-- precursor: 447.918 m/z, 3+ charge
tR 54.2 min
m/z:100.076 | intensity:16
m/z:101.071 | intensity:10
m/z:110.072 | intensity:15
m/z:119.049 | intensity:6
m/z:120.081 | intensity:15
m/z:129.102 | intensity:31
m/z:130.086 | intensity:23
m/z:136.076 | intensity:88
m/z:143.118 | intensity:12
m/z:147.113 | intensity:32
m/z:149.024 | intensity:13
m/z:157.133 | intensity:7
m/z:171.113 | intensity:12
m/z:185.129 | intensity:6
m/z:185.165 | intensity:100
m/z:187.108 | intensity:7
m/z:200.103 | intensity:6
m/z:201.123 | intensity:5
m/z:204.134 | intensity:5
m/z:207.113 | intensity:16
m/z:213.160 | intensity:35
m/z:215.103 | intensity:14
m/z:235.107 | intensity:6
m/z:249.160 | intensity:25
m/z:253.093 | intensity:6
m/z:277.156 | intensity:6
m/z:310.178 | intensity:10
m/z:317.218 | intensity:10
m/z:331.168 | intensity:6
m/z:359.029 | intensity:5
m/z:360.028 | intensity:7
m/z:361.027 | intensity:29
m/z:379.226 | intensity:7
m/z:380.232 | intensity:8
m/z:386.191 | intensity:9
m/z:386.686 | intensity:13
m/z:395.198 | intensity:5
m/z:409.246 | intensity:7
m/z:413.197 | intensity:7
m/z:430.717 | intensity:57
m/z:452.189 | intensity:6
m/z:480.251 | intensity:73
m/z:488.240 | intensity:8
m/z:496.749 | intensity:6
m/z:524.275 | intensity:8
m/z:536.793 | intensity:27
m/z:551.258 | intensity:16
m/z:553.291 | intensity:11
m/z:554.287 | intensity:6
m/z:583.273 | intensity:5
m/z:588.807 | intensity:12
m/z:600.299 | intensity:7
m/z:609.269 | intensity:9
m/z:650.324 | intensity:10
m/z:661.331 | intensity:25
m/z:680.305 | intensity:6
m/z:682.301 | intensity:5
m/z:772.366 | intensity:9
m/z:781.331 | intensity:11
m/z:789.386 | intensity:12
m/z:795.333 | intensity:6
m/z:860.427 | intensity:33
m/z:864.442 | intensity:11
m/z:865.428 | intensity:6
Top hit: [+42.0106]-KVLVAQHDVYK [90%]
Monoisotopic mass: 1340.7452 Da | Taxon: Homo sapiens | Stretches of unproven order: none
Labelled peaks:
Q immonium	101.071
H immonium	110.072
y1-H2O	129.102
y1-NH3	130.086
Y immonium	136.076
a1	143.118
y1	147.113
b1	171.113
int. VL-CO	185.165
int. DV-CO	187.108
int. AQ	200.103
int. VL	213.160
int. DV	215.103
int. HD	253.093
y2	310.178
y5++	331.168
y6-H2O++	386.191
y6-NH3++	386.686
y6++	395.198
y3	409.246
y7++	430.717
int. AQHD	452.189
y8++	480.251
y4	524.275
y9++	536.793
y5	661.331
y6-NH3	772.366
y6	789.386
y7	860.427

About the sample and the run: Sample species: Homo sapiens. Sample conditions: method: Q Exactive, LC-MS/MS. Fragmentation method: HCD.